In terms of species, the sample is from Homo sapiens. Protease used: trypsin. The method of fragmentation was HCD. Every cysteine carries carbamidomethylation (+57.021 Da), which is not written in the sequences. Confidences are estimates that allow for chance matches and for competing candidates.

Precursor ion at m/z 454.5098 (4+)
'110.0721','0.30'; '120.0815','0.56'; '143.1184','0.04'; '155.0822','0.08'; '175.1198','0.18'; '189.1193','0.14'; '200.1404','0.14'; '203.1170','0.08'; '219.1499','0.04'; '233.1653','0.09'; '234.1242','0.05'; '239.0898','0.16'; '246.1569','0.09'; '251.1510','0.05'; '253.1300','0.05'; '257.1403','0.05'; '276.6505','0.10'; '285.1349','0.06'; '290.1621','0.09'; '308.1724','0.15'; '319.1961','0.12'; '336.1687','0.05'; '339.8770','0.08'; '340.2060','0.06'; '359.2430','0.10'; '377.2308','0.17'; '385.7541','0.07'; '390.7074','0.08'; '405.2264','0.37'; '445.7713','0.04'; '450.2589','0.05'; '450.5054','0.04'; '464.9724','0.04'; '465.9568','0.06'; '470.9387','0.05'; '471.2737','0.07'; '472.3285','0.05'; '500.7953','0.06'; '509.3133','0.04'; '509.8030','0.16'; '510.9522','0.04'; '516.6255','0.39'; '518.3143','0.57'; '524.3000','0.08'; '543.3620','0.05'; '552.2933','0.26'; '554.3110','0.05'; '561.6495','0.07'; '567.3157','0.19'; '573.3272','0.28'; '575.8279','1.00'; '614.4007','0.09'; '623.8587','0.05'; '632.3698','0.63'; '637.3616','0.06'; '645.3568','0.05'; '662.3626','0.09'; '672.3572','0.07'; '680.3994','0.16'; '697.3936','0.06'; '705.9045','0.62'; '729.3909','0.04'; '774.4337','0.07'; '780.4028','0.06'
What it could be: {"PGLHFIDQHRAALIAR": "almost certain, 99%"}
Monoisotopic mass: 1814.0064 Da
Backbone bonds with an ion: 14 of 15
Fragment annotation: 110.07: H immonium | 120.08: F immonium | 155.08: b2 | 175.12: y1 | 203.12: b4^2 | 246.16: y2 | 251.15: int(LH) | 257.14: int(HF-CO) | 276.65: b5^2 | 285.13: int(HF) | 308.17: int(GLH) | 359.24: y3 | 377.23: a4 | 385.75: y7^2 | 390.71: b7^2 | 405.23: b4 | 445.77: y8-NH3^2 | 450.26: prec-NH3^4 | 450.51: prec-NH3^4 iso1 | 470.94: y12^3 | 471.27: y12^3 iso1 | 472.33: y4 | 509.80: y9-NH3^2 | 516.63: y13^3 | 518.31: y9^2 | 524.30: a5 | 543.36: y5 | 552.29: b5 | 567.32: y10-NH3^2 | 573.33: y15^3 | 575.83: y10^2 | 614.40: y6 | 623.86: y11-NH3^2 | 632.37: y11^2 | 672.36: b12^2 | 697.39: y12-NH3^2 | 705.90: y12^2 | 774.43: y13^2 | 780.40: b7